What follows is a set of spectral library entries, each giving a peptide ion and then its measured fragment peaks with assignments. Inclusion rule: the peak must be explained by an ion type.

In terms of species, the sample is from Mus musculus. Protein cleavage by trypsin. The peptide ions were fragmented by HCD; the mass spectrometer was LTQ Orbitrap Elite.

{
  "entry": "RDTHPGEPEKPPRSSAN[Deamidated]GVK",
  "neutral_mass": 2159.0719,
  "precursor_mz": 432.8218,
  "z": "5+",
  "peaks": [[129.102, 79, "y1-H2O"], [130.086, 18, "y1-NH3"], [147.113, 22, "y1"], [155.081, 8, "int(PG)"], [199.107, 9, "int(EP-CO)"], [227.103, 18, "int(EP)"], [239.114, 6, "int(TH)"], [255.625, 13, "b4^2"], [272.135, 18, "b2"], [284.124, 21, "int(PGE)"], [303.203, 23, "y3"], [332.662, 9, "b6^2"], [338.518, 25, "y10^3"], [355.197, 7, "int(PEK)"], [373.184, 10, "b3"], [381.177, 9, "int(PGEP)"], [383.186, 10, "b10^3"], [397.183, 48, "b7^2"], [445.709, 10, "b8^2"], [456.581, 12, "y13^3"], [458.746, 26, "y9^2"], [482.245, 9, "a4"], [498.267, 6, "y10-H2O^2"], [498.765, 7, "y10-NH3^2"], [507.273, 100, "y10^2"], [510.237, 83, "b4"], [550.954, 30, "y16^3"], [562.313, 8, "y11-H2O^2"], [571.320, 11, "y11^2"], [574.278, 8, "b10^2"], [638.974, 19, "b18^3"], [639.308, 25, "b18^3 iso1"], [684.366, 14, "y13^2"], [777.395, 6, "y15^2"], [793.359, 16, "b7"]]
}
Confidence: very likely, 95%

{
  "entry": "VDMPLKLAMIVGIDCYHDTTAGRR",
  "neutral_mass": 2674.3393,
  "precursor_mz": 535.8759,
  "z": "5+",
  "peaks": [[136.075, 13, "Imm-Y"], [175.118, 10, "y1"], [187.107, 8, "a2"], [215.102, 18, "b2"], [457.234, 6, "y8^2"], [469.886, 8, "y12^3"], [488.893, 24, "y13^3"], [521.916, 17, "y14^3"], [538.766, 7, "y9^2"], [590.269, 17, "y10^2"], [647.784, 55, "y11^2"], [654.399, 11, "int(PLKLAM)"], [661.368, 8, "y6"], [704.326, 15, "y12^2"], [732.837, 100, "y13^2"], [777.402, 9, "y21^3"], [782.372, 40, "y14^2"], [838.912, 7, "y15^2"], [868.497, 8, "b8"], [999.537, 11, "b9"]]
}
Confidence: near certain, 99%

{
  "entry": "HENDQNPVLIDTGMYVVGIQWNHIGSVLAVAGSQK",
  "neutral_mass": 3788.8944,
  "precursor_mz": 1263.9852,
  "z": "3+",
  "peaks": [[129.102, 26, "y1-H2O"], [136.076, 19, "Imm-Y"], [267.109, 49, "b2"], [362.203, 15, "y3"], [419.226, 46, "y4"], [490.262, 71, "y5"], [496.178, 31, "b4"], [589.329, 26, "y6"], [624.235, 29, "b5"], [660.366, 34, "y7"], [708.333, 42, "b13-H2O^2"], [717.337, 25, "b13^2"], [721.255, 18, "b6-NH3"], [738.282, 100, "b6"], [773.448, 34, "y8"], [782.855, 15, "b14^2"], [904.481, 15, "y17^2"], [933.006, 32, "y18^2"], [934.402, 57, "b8"], [982.536, 25, "y19^2"], [1016.569, 66, "y11"], [1030.469, 15, "b9-NH3"], [1032.070, 16, "y20^2"], [1047.485, 54, "b9"], [1113.603, 16, "y21^2"], [1129.655, 34, "y12"], [1160.565, 56, "b10"], [1257.964, 20, "prec-H2O^3"], [1266.720, 21, "y13"], [1275.590, 23, "b11"], [1315.653, 36, "y25^2"], [1380.758, 17, "y14"], [1428.743, 21, "y27^2"], [1500.725, 15, "b27-NH3^2"], [1526.815, 38, "y29^2"], [1565.760, 21, "b28^2"], [1601.279, 18, "b29^2"], [1650.826, 17, "b30^2"], [1864.998, 25, "y18"]]
}
Confidence: very likely, 90%

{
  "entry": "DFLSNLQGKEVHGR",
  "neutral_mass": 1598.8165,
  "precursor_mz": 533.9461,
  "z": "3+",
  "peaks": [[120.081, 23, "Imm-F"], [173.128, 3, "int(LS-CO)"], [175.119, 6, "y1"], [186.124, 5, "int(GK)"], [200.139, 5, "int(NL-CO)"], [201.123, 4, "int(LS)"], [202.082, 9, "int(SN)"], [228.134, 3, "int(NL)"], [232.141, 7, "y2"], [235.108, 100, "a2"], [242.150, 3, "int(LQ)"], [263.103, 31, "b2"], [297.156, 3, "int(LSN-H2O)"], [315.167, 10, "int(LSN)"], [369.200, 10, "y3"], [376.187, 3, "b3"], [391.718, 4, "y7^2"], [446.741, 4, "y8-H2O^2"], [447.235, 7, "y8-NH3^2"], [455.746, 7, "y8^2"], [468.269, 7, "y4"], [512.289, 11, "y9^2"], [569.310, 14, "y10^2"], [597.310, 11, "y5"], [603.819, 3, "y11-H2O^2"], [604.317, 10, "y11-NH3^2"], [612.826, 72, "y11^2"], [660.364, 5, "y12-H2O^2"], [660.859, 10, "y12-NH3^2"], [669.368, 67, "y12^2"], [725.404, 3, "y6"], [782.426, 24, "y7"], [893.464, 4, "y8-NH3"], [910.484, 11, "y8"], [1023.569, 3, "y9"]]
}
Confidence: near certain, 99%

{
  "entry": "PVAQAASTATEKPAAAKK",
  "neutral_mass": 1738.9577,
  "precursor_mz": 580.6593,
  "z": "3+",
  "peaks": [[129.102, 51, "y1-H2O"], [130.086, 9, "y1-NH3"], [147.113, 16, "y1"], [169.098, 3, "int(PA)"], [169.134, 100, "a2"], [197.129, 42, "b2"], [200.103, 22, "int(AQ)"], [200.139, 6, "int(AK)"], [240.135, 14, "int(PAA)"], [268.167, 19, "b3"], [271.141, 23, "int(AQA)"], [275.209, 8, "y2"], [299.173, 4, "int(VAQ)"], [311.172, 12, "int(PAAA)"], [342.178, 6, "int(AQAA)"], [346.246, 5, "y3"], [368.230, 4, "a4"], [396.226, 10, "b4"], [417.282, 3, "y4"], [439.268, 15, "a5"], [467.263, 9, "b5"], [507.803, 3, "y10^2"], [538.299, 7, "b6"], [558.326, 4, "y11^2"], [574.660, 4, "prec-H2O^3"], [574.992, 4, "prec-NH3^3"], [585.374, 44, "y6"], [601.843, 8, "y12^2"], [637.361, 11, "y13^2"], [663.875, 4, "y14-H2O^2"], [672.881, 21, "y14^2"], [708.373, 5, "b8-H2O"], [713.470, 11, "y7"], [727.902, 5, "y15-H2O^2"], [728.401, 11, "y15-NH3^2"], [736.909, 10, "y15^2"], [763.424, 6, "y16-H2O^2"], [772.429, 46, "y16^2"], [797.444, 6, "b17^2"], [821.963, 11, "y17^2"], [842.511, 8, "y8"], [943.561, 16, "y9"], [1014.598, 12, "y10"], [1115.647, 9, "y11"], [1202.678, 15, "y12"], [1273.717, 7, "y13"], [1344.755, 9, "y14"]]
}
Confidence: near certain, 99%